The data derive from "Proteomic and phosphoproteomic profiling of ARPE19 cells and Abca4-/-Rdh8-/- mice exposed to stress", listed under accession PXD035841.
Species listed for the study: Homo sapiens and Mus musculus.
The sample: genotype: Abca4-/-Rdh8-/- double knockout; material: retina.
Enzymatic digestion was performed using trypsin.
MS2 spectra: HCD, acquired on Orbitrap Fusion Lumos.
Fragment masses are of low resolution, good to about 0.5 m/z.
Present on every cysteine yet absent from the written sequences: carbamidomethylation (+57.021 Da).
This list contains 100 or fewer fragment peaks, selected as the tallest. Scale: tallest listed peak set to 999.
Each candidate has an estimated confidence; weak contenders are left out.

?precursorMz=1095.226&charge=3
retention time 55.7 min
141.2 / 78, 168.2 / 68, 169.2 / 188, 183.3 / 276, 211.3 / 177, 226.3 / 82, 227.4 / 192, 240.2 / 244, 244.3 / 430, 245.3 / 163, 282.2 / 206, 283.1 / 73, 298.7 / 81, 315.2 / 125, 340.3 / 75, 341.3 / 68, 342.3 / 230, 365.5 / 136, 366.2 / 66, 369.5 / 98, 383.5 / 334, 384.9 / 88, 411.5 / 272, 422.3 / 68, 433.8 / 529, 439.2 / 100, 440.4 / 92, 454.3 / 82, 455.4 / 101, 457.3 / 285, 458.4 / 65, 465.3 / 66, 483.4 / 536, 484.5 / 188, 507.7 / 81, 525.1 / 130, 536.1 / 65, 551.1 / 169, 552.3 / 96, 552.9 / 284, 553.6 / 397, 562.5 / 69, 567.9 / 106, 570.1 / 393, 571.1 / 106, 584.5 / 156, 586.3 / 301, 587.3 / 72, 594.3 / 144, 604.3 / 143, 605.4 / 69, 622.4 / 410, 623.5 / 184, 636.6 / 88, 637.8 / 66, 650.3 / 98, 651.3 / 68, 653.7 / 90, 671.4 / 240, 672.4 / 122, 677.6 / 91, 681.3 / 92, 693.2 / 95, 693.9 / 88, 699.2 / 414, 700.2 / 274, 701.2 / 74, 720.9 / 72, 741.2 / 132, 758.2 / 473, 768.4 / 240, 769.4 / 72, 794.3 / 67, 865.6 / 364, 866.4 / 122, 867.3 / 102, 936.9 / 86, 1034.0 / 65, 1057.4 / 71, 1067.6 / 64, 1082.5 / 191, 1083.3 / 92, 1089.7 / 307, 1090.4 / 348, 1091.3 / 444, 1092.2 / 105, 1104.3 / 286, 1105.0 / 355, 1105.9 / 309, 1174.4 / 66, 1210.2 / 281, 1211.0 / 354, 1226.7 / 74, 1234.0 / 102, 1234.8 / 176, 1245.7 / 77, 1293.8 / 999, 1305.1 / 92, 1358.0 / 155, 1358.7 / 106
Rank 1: LPEDDEPPARPPAPAGASPLAEPAAPPSTPAAPK as its M+1 isotope (prob. 0.65)
Precursor neutral mass: 3282.656 Da (M+1 peak)
Interpreted peaks:
ion	m/z
a2	183.3
b2	211.3
y2-18	226.3
y2	244.3
y3	315.2
b3	340.3
y8^2	384.9
b4	455.4
y5-18	465.3
y5	483.4
y5 M+1	484.5
y12^2	552.9
b5	570.1
b5 M+1	571.1
y6	584.5
y7 or a6	671.4
b6	699.2
y16^2	758.2
y8 or a7	768.4
y9	865.6
y9 M+1	866.4
y23^2	1034.0
y33^3	1057.4
y24^2	1082.5
b22^2	1090.4
b24^2	1174.4
y13	1234.0